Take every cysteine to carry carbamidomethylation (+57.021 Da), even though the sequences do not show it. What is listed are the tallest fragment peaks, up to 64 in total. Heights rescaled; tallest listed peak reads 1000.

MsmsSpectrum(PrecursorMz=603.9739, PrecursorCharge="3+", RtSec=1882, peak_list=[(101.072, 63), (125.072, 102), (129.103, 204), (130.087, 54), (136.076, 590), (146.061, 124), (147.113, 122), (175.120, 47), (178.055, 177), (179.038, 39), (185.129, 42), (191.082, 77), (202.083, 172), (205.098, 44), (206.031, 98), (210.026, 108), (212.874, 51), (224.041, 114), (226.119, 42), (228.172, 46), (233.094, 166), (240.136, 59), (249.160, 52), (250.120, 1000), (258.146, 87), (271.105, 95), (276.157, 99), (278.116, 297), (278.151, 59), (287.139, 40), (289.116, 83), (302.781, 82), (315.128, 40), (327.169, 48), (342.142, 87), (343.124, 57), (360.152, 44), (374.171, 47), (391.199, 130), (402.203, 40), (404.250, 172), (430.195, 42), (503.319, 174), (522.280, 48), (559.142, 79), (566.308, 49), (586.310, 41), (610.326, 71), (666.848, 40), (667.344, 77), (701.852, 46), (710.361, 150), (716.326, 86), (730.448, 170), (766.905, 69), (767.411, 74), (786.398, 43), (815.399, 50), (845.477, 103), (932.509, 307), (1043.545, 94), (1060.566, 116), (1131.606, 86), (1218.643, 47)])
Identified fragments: 147.113 y1 | 276.157 y2 | 404.250 y3 | 503.319 y4 | 730.448 y7 | 845.477 y8 | 932.509 y9 | 1060.566 y10 | 1131.606 y11 | 566.308 y11^2 | 1218.643 y12 | 666.848 y13^2 | 710.361 y14^2 | 766.905 y15^2 | 278.116 b2 | 391.199 b3 | 129.103 y1-H2O | 130.087 y1-NH3 | 258.146 y2-H2O | 1043.545 y10-NH3 | 522.280 y10-NH3^2 | 701.852 y14-NH3^2 | 374.171 b3-NH3 | 250.120 a2 | 202.083 SN internal | 228.172 VK internal | 271.105 SNS-H2O internal | 287.139 SAQ internal | 289.116 SNS internal | 360.152 SNSA internal | 402.203 ISNS internal | 101.072 Q immonium | 136.076 Y immonium | 767.411 y15^2 M+1
Plausible peptides: {"NYISNSAQSN[Deamidated]GAVVKEK": "very strong, 99%"}
Modifications: deamidation on N10 | Error: +5.2 ppm | Explained intensity: 69% | Bond coverage: 13 of 16 | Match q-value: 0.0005 | Precursor neutral mass: 1808.900 Da

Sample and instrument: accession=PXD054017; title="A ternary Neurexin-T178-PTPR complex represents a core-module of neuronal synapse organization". Organisms in this study: Mus musculus and Rattus norvegicus. Cleaved with trypsin. The spectra were recorded with HCD fragmentation.